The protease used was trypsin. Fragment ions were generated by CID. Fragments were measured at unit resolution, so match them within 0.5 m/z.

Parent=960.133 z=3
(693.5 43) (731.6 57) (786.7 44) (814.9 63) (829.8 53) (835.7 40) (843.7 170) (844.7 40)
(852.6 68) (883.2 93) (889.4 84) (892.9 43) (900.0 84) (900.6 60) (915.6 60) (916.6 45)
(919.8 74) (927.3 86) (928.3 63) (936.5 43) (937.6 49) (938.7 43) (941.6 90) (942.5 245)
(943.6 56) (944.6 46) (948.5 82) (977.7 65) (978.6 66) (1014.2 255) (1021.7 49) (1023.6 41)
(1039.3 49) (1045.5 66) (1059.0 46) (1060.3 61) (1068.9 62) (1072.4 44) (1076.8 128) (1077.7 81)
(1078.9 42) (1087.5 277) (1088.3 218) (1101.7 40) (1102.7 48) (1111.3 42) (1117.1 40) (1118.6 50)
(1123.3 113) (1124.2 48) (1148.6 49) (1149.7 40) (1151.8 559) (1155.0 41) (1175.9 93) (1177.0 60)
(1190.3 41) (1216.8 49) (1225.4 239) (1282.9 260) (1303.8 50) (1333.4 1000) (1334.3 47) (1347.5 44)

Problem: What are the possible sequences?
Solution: NVTDFGAFIDLGGADGLLHISEMSWGR, firm, 99%

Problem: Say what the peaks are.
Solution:
843.7	y16(2+)
900.0	y17(2+)
1087.5	y20(2+)
1123.3	y21(2+)
1151.8	y22(2+)
1225.4	y23(2+)
1282.9	y24(2+)
1333.4	y25(2+)
889.4	y25(3+) or b18(2+)
1014.2	y19(2+) or b20(2+)

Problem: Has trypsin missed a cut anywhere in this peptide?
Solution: The peptide contains none.

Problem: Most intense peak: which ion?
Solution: m/z 1333.4 is identified as y25(2+), representing the last 25 residues (TDFGAFIDLGGADGLLHISEMSWGR), charge 2+.

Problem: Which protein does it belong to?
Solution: Small subunit ribosomal protein S1 (SAMN02745229_03722, A0A1M6EGE7, Butyrivibrio fibrisolvens), residues 205 to 231 (not unique: other genes encoding it, 2).

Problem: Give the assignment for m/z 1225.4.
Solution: m/z: 1225.4 | Ion: y23(2+) | Description: the last 23 residues (FGAFIDLGGADGLLHISEMSWGR), charge 2+